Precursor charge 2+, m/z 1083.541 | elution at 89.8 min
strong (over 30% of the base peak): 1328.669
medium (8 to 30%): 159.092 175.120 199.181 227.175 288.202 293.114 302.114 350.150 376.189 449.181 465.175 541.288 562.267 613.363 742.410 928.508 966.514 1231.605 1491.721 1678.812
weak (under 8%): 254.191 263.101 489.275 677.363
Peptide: ILFDWYPTSDSVEPVELR 0.99
Elemental formula: C101H148N22O31
Measured neutral mass: 2165.067 Da
Fragment annotation: 159.092 imm W, 175.120 y1, 199.181 a2, 227.175 b2, 263.101 internal FD, 288.202 y2, 302.114 internal DW, 350.150 internal WY, 376.189 internal LFD, 449.181 internal FDW, 465.175 internal DWY, 489.275 b4, 562.267 internal LFDW, 613.363 y5, 742.410 y6, 928.508 y8, 1231.605 y11, 1328.669 y12, 1491.721 y13

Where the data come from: Protein cleavage by trypsin. Acquisition: HCD on Q Exactive.